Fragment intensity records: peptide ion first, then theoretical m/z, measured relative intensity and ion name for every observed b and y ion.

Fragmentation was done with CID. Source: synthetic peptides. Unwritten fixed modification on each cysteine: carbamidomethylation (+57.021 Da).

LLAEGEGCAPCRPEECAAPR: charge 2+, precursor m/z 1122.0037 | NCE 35
343.209 : 2.00 "y3"; 414.246 : 3.00 "y4"; 574.277 : 28.00 "y5";
613.319 : 2.00 "b6"; 623.277 : 1.00 "y10 2+"; 657.800 : 2.00 "b12 2+";
671.803 : 2.00 "y11 2+"; 703.319 : 35.01 "y6"; 707.322 : 5.00 "y12 2+";
770.848 : 10.00 "b14 2+"; 787.337 : 3.00 "y13 2+"; 815.848 : 100.00 "y14 2+";
830.371 : 2.00 "b8"; 832.362 : 1.00 "y7"; 880.369 : 2.00 "y15 2+";
901.408 : 6.00 "b9"; 908.880 : 99.02 "y16 2+"; 915.384 : 1.00 "b16 2+";
929.415 : 54.00 "y8"; 950.903 : 2.00 "b17 2+"; 973.401 : 5.00 "y17 2+";
998.461 : 2.00 "b10"; 1008.920 : 9.00 "y18 2+"; 1034.948 : 2.00 "b19 2+";
1065.462 : 1.00 "y19 2+"; 1085.516 : 5.00 "y9"; 1314.593 : 16.00 "b12";
1342.599 : 5.00 "y11"; 1411.646 : 1.00 "b13"; 1413.636 : 2.00 "y12";
1540.688 : 25.00 "b14"; 1669.731 : 17.00 "b15"; 1829.761 : 1.00 "b16";
1900.799 : 2.00 "b17"; 1945.795 : 2.00 "y17"; 1971.836 : 9.00 "b18"

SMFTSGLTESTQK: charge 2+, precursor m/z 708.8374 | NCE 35
219.080 : 5.00 "b2"; 275.171 : 4.00 "y2"; 366.148 : 12.00 "b3";
376.219 : 14.00 "y3"; 463.251 : 35.01 "y4"; 467.196 : 15.00 "b4";
526.267 : 3.00 "y10 2+"; 554.228 : 8.00 "b5"; 592.294 : 27.00 "y5";
599.801 : 100.00 "y11 2+"; 611.249 : 6.00 "b6"; 665.321 : 3.00 "y12 2+";
693.341 : 64.01 "y6"; 724.333 : 12.00 "b7"; 806.425 : 17.00 "y7";
825.381 : 10.00 "b8"; 863.447 : 62.01 "y8"; 950.479 : 50.00 "y9";
954.424 : 17.00 "b9"; 1041.456 : 10.00 "b10"; 1051.527 : 47.00 "y10";
1142.503 : 2.00 "b11"; 1198.595 : 24.00 "y11"; 1270.562 : 7.00 "b12"

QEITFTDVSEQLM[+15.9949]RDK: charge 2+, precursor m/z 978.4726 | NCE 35
565.276 : 22.22 "y4"; 678.360 : 11.11 "y5"; 742.856 : 22.22 "y12 2+";
793.380 : 33.33 "y13 2+"; 806.419 : 33.33 "y6"; 835.383 : 22.22 "b7";
849.922 : 77.78 "y14 2+"; 905.420 : 33.33 "b15 2+"; 914.443 : 100.00 "y15 2+";
934.452 : 44.43 "b8"; 935.461 : 33.33 "y7"; 1022.494 : 55.57 "y8";
1121.562 : 77.78 "y9"; 1236.589 : 33.33 "y10"; 1337.637 : 44.43 "y11"

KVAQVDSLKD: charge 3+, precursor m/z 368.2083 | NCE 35
134.045 : 24.33 "y1"; 214.137 : 20.28 "b4 2+"; 228.171 : 9.46 "b2";
231.632 : 8.11 "y4 2+"; 262.140 : 14.87 "y2"; 263.671 : 39.18 "b5 2+";
289.145 : 27.03 "y5 2+"; 299.208 : 10.81 "b3"; 321.184 : 48.66 "b6 2+";
338.679 : 17.57 "y6 2+"; 375.224 : 12.16 "y3"; 402.709 : 2.70 "y7 2+";
421.243 : 4.05 "b8 2+"; 427.266 : 100.00 "b4"; 438.227 : 5.40 "y8 2+";
462.256 : 71.63 "y4"; 485.290 : 25.68 "b9 2+"; 487.761 : 10.81 "y9 2+";
526.335 : 25.68 "b5"; 577.283 : 54.05 "y5"; 641.362 : 4.05 "b6";
676.351 : 5.40 "y6"; 841.478 : 2.70 "b8"

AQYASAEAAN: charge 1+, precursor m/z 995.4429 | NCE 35
521.235 : 2.00 "b5"; 562.247 : 3.00 "y6"; 592.273 : 4.00 "b6";
633.284 : 2.00 "y7"; 721.315 : 14.00 "b7"; 792.352 : 37.99 "b8";
796.347 : 6.00 "y8"; 863.389 : 100.00 "b9"

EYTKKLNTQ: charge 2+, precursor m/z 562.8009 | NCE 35
248.124 : 46.88 "y2"; 293.113 : 15.62 "b2"; 325.679 : 1.56 "b5 2+";
362.167 : 17.19 "y3"; 366.224 : 9.38 "y6 2+"; 382.221 : 3.12 "b6 2+";
394.161 : 7.81 "b3"; 416.748 : 84.38 "y7 2+"; 439.243 : 4.69 "b7 2+";
475.251 : 12.50 "y4"; 489.766 : 46.88 "b8 2+"; 498.280 : 100.00 "y8 2+";
522.256 : 15.62 "b4"; 603.346 : 81.25 "y5"; 650.351 : 12.50 "b5";
731.441 : 42.19 "y6"; 763.435 : 21.88 "b6"; 832.489 : 93.75 "y7";
877.478 : 26.56 "b7"; 978.525 : 26.56 "b8"